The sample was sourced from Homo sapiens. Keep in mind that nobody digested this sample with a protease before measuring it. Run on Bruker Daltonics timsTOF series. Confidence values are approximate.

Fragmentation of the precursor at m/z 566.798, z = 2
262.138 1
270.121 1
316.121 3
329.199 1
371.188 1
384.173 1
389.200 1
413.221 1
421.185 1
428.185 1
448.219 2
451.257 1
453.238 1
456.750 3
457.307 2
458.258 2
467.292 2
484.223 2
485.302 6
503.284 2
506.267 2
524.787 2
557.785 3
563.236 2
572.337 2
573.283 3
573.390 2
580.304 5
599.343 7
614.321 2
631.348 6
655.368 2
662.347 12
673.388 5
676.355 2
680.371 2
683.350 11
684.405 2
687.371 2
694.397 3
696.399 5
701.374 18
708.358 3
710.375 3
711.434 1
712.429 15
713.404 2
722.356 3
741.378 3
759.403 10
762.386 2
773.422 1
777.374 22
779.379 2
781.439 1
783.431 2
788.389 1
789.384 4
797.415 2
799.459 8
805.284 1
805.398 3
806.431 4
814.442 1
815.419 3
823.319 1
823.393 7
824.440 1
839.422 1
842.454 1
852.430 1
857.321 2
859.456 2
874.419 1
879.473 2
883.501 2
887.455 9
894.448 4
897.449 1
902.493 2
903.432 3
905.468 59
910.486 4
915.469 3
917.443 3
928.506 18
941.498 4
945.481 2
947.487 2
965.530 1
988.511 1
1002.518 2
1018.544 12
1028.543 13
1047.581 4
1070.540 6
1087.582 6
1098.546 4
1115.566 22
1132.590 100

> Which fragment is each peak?
662.347 (y5) | 777.374 (y6) | 389.200 (y6^2) | 905.468 (y7) | 453.238 (y7^2) | 1018.544 (y8) | 599.343 (b5) | 712.429 (b6) | 799.459 (b7) | 928.506 (b8) | 316.121 (y2-H2O) | 887.455 (y7-H2O) | 781.439 (b7-H2O) | 910.486 (b8-H2O) | 557.785 (precursor-H2O^2) | 1132.590 (precursor) | 458.258 (internal KISE) | 485.302 (internal IKDK)

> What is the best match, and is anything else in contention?
1) NIKDKISEW 99%

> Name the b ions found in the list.
b5, b6, b7 and b8.

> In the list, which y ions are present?
y5, y6, y7 and y8.

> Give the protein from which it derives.
DENN domain-containing protein 2A (DENND2A, Q9ULE3), residues 45 to 53.